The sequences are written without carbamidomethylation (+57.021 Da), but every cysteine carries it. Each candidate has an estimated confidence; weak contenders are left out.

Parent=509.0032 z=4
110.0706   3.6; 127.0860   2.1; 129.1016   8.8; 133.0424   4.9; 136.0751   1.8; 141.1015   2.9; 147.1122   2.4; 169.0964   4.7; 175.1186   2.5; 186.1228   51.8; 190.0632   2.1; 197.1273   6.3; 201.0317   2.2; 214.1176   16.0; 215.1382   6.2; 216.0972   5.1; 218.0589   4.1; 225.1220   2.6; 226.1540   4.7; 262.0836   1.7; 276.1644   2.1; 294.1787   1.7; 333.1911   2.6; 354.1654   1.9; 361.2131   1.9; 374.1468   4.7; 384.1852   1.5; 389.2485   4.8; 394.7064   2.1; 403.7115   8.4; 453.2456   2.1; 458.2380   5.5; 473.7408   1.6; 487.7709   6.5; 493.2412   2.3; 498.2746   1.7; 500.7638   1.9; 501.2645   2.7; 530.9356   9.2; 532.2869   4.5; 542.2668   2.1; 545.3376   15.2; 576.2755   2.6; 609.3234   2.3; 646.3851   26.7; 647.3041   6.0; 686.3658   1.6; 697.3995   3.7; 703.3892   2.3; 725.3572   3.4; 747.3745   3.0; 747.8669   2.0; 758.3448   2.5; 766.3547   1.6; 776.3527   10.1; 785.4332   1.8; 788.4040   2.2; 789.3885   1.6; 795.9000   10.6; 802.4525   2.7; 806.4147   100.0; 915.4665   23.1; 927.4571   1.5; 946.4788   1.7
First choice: GCPKPPEIAHGYVEHSVR
Conf.: 0.90
Mods: only the fixed ones
Chemical formula: C89H137N27O26S
Monoisotopic mass: 2031.9949 Da
Precursor mass error: -5.5 ppm
Explained intensity: 12%
Bonds covered: 9 of 17
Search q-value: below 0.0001
From protein: Haptoglobin (HP, P00738)
Species: Homo sapiens
Precursor neutral mass: 2031.984 Da
Peptide ends: one end was not made by the enzyme
Order not fixed by the main ion series: G1-C2, P3-K4, P6-E7, I8-A9, G11-E14, S16-V17
Annotation:
110.0706   3.6 = immonium H; 127.0860   2.1 = none; 129.1016   8.8 = none; 133.0424   4.9 = immonium C(cam); 136.0751   1.8 = immonium Y; 141.1015   2.9 = none; 147.1122   2.4 = none; 169.0964   4.7 = none; 175.1186   2.5 = y1; 186.1228   51.8 = none; 190.0632   2.1 = a2; 197.1273   6.3 = none; 201.0317   2.2 = none; 214.1176   16.0 = none; 215.1382   6.2 = none; 216.0972   5.1 = none; 218.0589   4.1 = b2; 225.1220   2.6 = none; 226.1540   4.7 = none; 262.0836   1.7 = none; 276.1644   2.1 = none; 294.1787   1.7 = none; 333.1911   2.6 = none; 354.1654   1.9 = none; 361.2131   1.9 = y3; 374.1468   4.7 = none; 384.1852   1.5 = none; 389.2485   4.8 = none; 394.7064   2.1 = none; 403.7115   8.4 = none; 453.2456   2.1 = none; 458.2380   5.5 = none; 473.7408   1.6 = y8^2+; 487.7709   6.5 = none; 493.2412   2.3 = none; 498.2746   1.7 = y4; 500.7638   1.9 = none; 501.2645   2.7 = none; 530.9356   9.2 = y14^3+; 532.2869   4.5 = none; 542.2668   2.1 = y9^2+; 545.3376   15.2 = none; 576.2755   2.6 = none; 609.3234   2.3 = none; 646.3851   26.7 = none; 647.3041   6.0 = none; 686.3658   1.6 = none; 697.3995   3.7 = none; 703.3892   2.3 = none; 725.3572   3.4 = none; 747.3745   3.0 = y13^2+; 747.8669   2.0 = none; 758.3448   2.5 = none; 766.3547   1.6 = b7; 776.3527   10.1 = none; 785.4332   1.8 = none; 788.4040   2.2 = none; 789.3885   1.6 = none; 795.9000   10.6 = y14^2+; 802.4525   2.7 = none; 806.4147   100.0 = none; 915.4665   23.1 = none; 927.4571   1.5 = none; 946.4788   1.7 = y8

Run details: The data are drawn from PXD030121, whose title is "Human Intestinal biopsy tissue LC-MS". Material from Homo sapiens was analysed. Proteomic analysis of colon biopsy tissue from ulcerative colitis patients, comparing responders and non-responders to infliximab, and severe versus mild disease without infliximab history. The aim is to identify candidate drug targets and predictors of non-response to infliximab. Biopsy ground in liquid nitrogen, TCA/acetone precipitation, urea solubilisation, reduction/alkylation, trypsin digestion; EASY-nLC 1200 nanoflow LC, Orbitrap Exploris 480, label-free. Sample details: material: colon biopsy tissue; clinical group: severe ulcerative colitis; treatment: none (no infliximab history). Proteolysis: trypsin. Fragmentation: HCD; instrument: Orbitrap Exploris 480.